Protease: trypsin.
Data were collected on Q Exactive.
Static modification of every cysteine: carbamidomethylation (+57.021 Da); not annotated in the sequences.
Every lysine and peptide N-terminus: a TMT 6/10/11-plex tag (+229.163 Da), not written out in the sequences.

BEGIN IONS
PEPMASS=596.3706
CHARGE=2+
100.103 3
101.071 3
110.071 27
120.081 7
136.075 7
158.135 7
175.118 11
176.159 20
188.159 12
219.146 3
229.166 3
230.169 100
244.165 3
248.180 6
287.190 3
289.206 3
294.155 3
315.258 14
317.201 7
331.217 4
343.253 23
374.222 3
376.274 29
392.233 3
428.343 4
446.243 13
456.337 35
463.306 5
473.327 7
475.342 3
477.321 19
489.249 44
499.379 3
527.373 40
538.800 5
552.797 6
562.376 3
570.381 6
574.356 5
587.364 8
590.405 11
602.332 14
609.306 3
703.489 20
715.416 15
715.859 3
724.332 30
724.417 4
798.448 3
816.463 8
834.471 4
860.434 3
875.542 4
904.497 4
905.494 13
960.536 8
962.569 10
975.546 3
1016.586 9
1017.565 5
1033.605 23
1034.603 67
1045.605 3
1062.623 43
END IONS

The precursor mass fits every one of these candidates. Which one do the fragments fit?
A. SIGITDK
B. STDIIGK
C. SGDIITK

It's C: SGDIITK. Matched b and y ions by option: 4 for A, 4 for B and 11 for C.

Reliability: 0.99
Labelled peaks: intact tag (230.169); a1 (289.206); b1 (317.201); b2 (374.222); y1 (376.274); y2 (477.321); b3 (489.249); precursor-18^2 (587.364); y3 (590.405); b4 (602.332); y4 (703.489); b5 (715.416); b6-18 (798.448); b6 (816.463); y6 (875.542)